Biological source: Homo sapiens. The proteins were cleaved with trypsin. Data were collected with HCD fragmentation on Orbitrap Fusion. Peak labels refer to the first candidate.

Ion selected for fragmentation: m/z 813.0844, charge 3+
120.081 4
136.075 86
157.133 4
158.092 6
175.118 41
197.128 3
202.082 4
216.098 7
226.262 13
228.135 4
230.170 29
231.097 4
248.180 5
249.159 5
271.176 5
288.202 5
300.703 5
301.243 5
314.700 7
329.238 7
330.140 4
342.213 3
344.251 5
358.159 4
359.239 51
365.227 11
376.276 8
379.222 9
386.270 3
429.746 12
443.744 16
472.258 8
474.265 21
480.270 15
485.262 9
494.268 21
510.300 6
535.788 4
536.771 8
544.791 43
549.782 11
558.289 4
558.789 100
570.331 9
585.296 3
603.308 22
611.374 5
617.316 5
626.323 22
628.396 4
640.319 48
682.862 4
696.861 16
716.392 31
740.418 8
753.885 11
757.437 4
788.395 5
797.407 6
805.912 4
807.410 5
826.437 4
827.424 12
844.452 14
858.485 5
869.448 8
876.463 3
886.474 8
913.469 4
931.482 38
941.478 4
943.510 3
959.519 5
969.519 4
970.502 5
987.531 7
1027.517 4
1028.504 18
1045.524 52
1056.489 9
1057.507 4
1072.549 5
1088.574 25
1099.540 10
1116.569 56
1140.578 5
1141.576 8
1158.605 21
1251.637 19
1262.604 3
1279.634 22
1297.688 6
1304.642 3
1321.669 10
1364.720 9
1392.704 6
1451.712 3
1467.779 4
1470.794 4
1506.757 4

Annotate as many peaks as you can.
[(136.075, "Imm-Y"), (158.092, "y1-17"), (175.118, "y1"), (202.082, "internal NS"), (216.098, "internal SQ"), (228.135, "internal LN"), (230.170, "intact tag"), (231.097, "internal ET"), (271.176, "y2-17"), (288.202, "y2"), (314.700, "b3^2+"), (330.140, "internal NSQ"), (342.213, "y3-17"), (358.159, "internal LED"), (359.239, "y3"), (379.222, "b4^2+"), (386.270, "b1"), (443.744, "b5^2+"), (474.265, "y4"), (485.262, "b6-18^2+"), (494.268, "b6^2+"), (549.782, "b7-18^2+"), (558.789, "b7^2+"), (585.296, "y5-18"), (603.308, "y5"), (611.374, "b3-17"), (628.396, "b3"), (640.319, "b8^2+"), (696.861, "b9^2+"), (716.392, "y6"), (740.418, "b4-17"), (753.885, "b10^2+"), (757.437, "b4"), (788.395, "b11-18^2+"), (807.410, "prec-17^3+"), (826.437, "y7-18"), (827.424, "y7-17"), (844.452, "y7"), (858.485, "a5"), (869.448, "b5-17"), (886.474, "b5"), (913.469, "y8-18"), (931.482, "y8"), (969.519, "b6-18"), (970.502, "b6-17"), (987.531, "b6"), (1027.517, "y9-18"), (1028.504, "y9-17"), (1045.524, "y9"), (1088.574, "a7"), (1099.540, "b7-17"), (1116.569, "b7"), (1141.576, "y10-17"), (1158.605, "y10"), (1251.637, "a8"), (1262.604, "b8-17"), (1279.634, "b8"), (1304.642, "y11-17"), (1321.669, "y11"), (1364.720, "a9"), (1392.704, "b9"), (1506.757, "b10")]

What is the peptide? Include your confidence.
[TMT6plex]-RLEEETEYLNSQLEDAIR
Posterior probability: 0.99

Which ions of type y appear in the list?
y1, y2, y3, y4, y5, y6, y7, y8, y9, y10 and y11.

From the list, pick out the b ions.
b1, b3, b4, b5, b6, b7, b8, b9 and b10.

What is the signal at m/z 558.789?
m/z 558.789: b7^2+, the first 7 residues (RLEEETE), charge 2+.